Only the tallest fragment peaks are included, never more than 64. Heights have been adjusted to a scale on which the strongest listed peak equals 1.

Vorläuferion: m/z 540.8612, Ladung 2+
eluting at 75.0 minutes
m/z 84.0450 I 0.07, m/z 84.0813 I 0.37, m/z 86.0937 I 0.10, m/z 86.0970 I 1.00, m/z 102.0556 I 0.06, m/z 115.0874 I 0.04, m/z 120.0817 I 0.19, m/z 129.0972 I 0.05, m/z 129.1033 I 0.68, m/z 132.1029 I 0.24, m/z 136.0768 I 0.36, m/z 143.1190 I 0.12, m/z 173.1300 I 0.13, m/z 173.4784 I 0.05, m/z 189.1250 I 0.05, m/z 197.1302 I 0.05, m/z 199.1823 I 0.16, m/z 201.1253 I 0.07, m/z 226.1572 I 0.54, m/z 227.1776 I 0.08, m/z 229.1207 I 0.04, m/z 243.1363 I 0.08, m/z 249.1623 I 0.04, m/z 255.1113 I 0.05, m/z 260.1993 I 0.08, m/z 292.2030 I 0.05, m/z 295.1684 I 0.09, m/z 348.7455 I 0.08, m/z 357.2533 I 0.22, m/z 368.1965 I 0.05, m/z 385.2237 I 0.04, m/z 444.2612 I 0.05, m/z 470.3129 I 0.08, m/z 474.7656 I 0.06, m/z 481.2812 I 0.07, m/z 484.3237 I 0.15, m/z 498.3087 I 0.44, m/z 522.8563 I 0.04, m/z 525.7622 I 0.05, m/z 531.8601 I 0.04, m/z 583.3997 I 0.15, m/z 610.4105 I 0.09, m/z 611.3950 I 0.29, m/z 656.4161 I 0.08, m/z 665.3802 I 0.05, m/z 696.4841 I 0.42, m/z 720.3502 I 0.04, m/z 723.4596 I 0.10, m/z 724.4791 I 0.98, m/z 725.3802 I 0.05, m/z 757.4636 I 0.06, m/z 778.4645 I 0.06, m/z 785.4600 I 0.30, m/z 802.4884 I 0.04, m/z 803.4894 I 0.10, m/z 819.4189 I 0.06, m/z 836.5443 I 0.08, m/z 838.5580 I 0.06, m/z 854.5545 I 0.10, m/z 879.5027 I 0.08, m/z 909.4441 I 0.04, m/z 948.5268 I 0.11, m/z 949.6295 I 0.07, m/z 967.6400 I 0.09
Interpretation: LLDRILPKL, almost certain, 99%
Chemical formula: C51H93N13O12
Monoisotopic mass: 1079.7067 Da
Precursor error: +1.1 ppm
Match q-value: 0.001
Residues whose order the peaks leave open: D3-R4
Fragment annotation: 84.0813: Imm-K-NH3; 86.0970: Imm-L/I; 132.1029: y1; 199.1823: a2; 201.1253: int(LD-CO); 226.1572: int(PK); 227.1776: b2; 229.1207: int(LD); 260.1993: y2; 357.2533: y3; 385.2237: int(LDR); 470.3129: a4; 481.2812: b4-NH3; 484.3237: y8++; 498.3087: b4; 531.8601: precursor-H2O++; 583.3997: a5; 611.3950: b5; 696.4841: a6; 724.4791: b6; 836.5443: y7-H2O; 854.5545: y7; 949.6295: b8; 967.6400: y8

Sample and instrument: The sample was prepared from Homo sapiens. Sample conditions: run type: fraction series; strain: SK-N-MC expressing HLA-A*02:01; material: cells; health: Ewing sarcoma; treatment: interferon gamma; dose: 100 IU/mL; time: 24 h; extract: HLA class I peptides (bb7.2 immunoprecipitation); fraction: 8. There was no protease digestion in this experiment. The instrument in this experiment was Orbitrap Fusion; ions were fragmented by HCD.